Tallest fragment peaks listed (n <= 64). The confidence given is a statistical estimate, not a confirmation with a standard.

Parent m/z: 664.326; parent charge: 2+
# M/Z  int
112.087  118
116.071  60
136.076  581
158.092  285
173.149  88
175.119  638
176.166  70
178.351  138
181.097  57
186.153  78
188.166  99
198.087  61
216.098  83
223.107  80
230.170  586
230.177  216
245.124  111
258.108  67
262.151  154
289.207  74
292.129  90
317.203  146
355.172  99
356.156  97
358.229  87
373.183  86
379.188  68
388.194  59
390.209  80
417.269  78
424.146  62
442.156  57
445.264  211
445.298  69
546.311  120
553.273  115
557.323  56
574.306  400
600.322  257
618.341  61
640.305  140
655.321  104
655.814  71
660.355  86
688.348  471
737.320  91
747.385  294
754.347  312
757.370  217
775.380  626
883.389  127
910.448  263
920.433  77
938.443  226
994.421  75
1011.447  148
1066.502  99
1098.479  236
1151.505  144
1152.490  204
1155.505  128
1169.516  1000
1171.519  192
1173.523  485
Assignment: (tmt)-SQENSYQSR [99%]
Elemental formula: C51[13C]4H87N16[15N]O21; Monoisotopic mass: 1326.6367 Da; Matched intensity: 64%; Bonds covered: 8 of 8; Organism: Homo sapiens; Measured neutral mass: 1326.637 Da; Residues whose order the peaks leave open: none
Peak identities: 112.087: Imm-R-NH3, 136.076: Imm-Y, 158.092: y1-NH3, 175.119: y1, 198.087: int(QS-H2O), 216.098: int(QS), 230.170: intact tag, 245.124: y2-NH3, 258.108: int(QE), 262.151: y2, 289.207: a1, 292.129: int(YQ), 317.203: b1, 373.183: y3-NH3, 390.209: y3, 417.269: a2, 445.264: b2, 546.311: a3, 553.273: y4, 574.306: b3, 640.305: y5, 655.321: p-H2O++, 655.814: p-NH3++, 660.355: a4, 688.348: b4, 737.320: y6-NH3, 747.385: a5, 754.347: y6, 757.370: b5-H2O, 775.380: b5, 883.389: y7, 910.448: a6, 920.433: b6-H2O, 938.443: b6, 994.421: y8-NH3, 1011.447: y8, 1066.502: b7

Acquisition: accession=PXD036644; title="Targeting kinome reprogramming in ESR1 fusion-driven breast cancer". The study's record names Homo sapiens and Mus musculus. The sample: material: patient-derived xenograft tumor; clinical group: ER-positive breast cancer; fraction: 05. Enzymatic digestion was performed using trypsin. Instrument: LTQ Orbitrap (fragmentation by HCD).